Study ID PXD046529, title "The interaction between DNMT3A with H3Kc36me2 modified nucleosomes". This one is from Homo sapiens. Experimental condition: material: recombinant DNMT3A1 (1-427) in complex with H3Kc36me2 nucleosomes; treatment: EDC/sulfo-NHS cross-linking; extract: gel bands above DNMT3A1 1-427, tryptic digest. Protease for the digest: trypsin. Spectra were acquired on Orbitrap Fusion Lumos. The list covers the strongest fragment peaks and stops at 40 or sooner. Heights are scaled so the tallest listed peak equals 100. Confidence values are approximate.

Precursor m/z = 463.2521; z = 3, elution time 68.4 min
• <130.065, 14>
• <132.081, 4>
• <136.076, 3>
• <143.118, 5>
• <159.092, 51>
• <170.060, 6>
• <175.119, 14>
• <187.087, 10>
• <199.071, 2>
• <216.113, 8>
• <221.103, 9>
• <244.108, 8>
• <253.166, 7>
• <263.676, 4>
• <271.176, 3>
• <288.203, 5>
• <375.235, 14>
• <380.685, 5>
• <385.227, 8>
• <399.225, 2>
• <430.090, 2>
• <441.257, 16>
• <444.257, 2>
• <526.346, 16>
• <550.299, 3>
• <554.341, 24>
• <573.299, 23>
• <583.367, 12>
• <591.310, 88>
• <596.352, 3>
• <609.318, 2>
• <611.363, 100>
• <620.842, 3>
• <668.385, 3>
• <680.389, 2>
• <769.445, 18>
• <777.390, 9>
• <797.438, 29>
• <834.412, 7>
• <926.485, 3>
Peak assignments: 175.119: y1, 288.203: y2, 375.235: y3, 591.310: y5, 777.390: y6, 834.412: y7, 609.318: y11++, 441.257: b4, 554.341: b5, 611.363: b6, 797.438: b7, 399.225: b7++, 926.485: b8, 271.176: y2-NH3, 444.257: y4-H2O, 573.299: y5-H2O, 380.685: y6-NH3++, 143.118: a1, 526.346: a5, 583.367: a6, 769.445: a7, 216.113: int(GW-CO), 244.108: int(GW), 159.092: imm W
Ranking:
- (cam)-LRGGLGWESSLR: moderate
Precursor neutral mass: 1386.734 Da